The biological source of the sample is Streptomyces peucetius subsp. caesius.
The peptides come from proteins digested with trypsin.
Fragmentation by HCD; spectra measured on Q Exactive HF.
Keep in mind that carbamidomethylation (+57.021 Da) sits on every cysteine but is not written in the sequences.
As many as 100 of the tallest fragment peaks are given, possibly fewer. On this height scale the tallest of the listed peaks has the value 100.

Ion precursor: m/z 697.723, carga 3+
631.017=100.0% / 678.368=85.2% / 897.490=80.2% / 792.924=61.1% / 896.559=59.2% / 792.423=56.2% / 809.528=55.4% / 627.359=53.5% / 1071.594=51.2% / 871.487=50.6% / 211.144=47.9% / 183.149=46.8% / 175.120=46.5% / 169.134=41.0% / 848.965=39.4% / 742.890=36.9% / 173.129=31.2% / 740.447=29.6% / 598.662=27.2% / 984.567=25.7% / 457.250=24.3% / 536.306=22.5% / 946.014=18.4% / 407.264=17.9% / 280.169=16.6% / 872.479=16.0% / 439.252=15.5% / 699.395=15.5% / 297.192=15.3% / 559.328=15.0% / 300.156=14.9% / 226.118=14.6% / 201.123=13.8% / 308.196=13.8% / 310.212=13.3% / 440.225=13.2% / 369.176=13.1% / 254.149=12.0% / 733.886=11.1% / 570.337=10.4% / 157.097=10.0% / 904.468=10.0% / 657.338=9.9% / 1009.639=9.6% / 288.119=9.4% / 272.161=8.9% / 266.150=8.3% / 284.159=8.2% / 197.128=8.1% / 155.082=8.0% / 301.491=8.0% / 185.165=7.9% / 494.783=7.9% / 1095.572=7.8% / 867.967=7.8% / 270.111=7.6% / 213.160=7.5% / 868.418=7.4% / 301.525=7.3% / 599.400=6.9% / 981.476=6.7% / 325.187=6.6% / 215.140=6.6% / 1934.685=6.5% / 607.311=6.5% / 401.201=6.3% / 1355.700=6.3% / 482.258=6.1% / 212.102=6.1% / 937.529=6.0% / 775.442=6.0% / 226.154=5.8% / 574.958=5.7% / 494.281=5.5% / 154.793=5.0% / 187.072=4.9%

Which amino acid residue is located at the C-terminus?
Arginine (R)

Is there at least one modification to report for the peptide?
Modifications to report: none.

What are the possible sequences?
SLPPLVEPAAELTVDEVRR
Certainty: confident

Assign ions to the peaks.
mz,ion
173.129,a2
175.120,y1
201.123,b2
280.169,y4^2
308.196,int(LPP)
310.212,int(PLV)
369.176,int(EPAA)
407.264,int(PPLV)
439.252,int(PLVE)
482.258,int(PAAEL)
494.281,y8^2
536.306,int(PPLVE)
559.328,y4
598.662,y16^3
631.017,y17^3
657.338,y5-NH3
678.368,y12^2
733.886,y13-H2O^2
742.890,y13^2
792.423,y14^2
792.924,y14^2 13C
848.965,y15^2
897.490,y16^2
946.014,y17^2